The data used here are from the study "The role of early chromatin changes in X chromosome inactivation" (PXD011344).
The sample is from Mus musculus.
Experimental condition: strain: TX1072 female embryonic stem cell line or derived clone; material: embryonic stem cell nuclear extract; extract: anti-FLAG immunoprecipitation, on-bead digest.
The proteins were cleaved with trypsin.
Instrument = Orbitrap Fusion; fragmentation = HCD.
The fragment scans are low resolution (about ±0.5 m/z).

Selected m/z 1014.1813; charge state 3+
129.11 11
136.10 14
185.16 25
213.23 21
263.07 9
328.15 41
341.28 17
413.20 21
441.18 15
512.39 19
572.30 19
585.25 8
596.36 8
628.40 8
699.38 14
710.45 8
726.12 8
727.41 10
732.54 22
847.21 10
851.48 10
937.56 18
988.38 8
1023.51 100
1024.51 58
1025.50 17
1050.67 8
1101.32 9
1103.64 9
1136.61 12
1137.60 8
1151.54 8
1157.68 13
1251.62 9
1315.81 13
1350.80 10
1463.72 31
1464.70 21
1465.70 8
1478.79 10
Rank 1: IVQATTLLTMDKYVPDDIPNINSTCFK (high, 99%)
Mods: none; Formula: C135H218N32O43S2; Theoretical neutral mass: 3039.5297 Da; Precursor mass error: -2.5 ppm; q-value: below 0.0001; Source protein: Afadin (Afdn, Q9QZQ1); Measured neutral mass: 3039.522 Da
Ions assigned: 129.11 (y1-H2O); 136.10 (imm Y); 185.16 (a2); 213.23 (b2); 341.28 (b3); 512.39 (y9(2+)); 585.25 (y5); 596.36 (b6-H2O); 699.38 (y6); 710.45 (b7-NH3); 727.41 (b7); 732.54 (y13(2+)); 1023.51 (y9); 1024.51 (y9+i); 1050.67 (y18(2+)); 1101.32 (y19(2+)); 1136.61 (y10); 1137.60 (y10+i); 1157.68 (y20(2+)); 1251.62 (y11); 1315.81 (b12); 1350.80 (y24(2+)); 1463.72 (y13); 1464.70 (y13+i); 1478.79 (b13)